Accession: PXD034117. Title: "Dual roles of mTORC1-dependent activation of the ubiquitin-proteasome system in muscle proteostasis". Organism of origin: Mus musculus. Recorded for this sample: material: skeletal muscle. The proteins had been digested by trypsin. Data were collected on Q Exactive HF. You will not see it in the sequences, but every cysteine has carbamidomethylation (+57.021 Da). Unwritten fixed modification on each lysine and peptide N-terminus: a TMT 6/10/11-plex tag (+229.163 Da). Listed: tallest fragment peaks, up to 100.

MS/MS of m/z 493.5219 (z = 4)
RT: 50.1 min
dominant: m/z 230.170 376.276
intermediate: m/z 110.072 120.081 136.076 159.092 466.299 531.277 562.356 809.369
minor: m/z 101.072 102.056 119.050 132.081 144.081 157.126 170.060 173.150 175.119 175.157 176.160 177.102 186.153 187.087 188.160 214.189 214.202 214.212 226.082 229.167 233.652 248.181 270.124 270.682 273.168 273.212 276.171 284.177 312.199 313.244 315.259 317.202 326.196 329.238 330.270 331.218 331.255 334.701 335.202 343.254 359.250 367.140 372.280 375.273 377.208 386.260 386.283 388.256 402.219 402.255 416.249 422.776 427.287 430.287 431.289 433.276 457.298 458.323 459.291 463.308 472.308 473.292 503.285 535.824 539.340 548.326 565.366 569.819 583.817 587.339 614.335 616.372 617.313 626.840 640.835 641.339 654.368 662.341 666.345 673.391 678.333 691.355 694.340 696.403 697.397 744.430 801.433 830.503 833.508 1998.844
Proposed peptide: WDYDKNEWK - confident, 99%
Precursor error: +4.0 ppm
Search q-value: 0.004
Source protein: Cytochrome c oxidase subunit 4 isoform 1, mitochondrial (Cox4i1, P19783)
Protein's organism: Mus musculus
Identified fragments: {"immonium E": 102.06, "immonium Y": 136.08, "immonium W": 159.09, "intact tag": 230.17, "y2-NH3 2+": 273.17, "y1-NH3": 359.25, "y1": 376.28, "a1": 388.26, "b1": 416.25, "int KN": 472.31, "int DK": 473.29, "a2": 503.29, "b2": 531.28, "y2": 562.36, "b5 2+": 583.82, "int DKN": 587.34, "b6 2+": 640.84, "a3": 666.35, "y3-H2O": 673.39, "b3": 694.34, "b4": 809.37}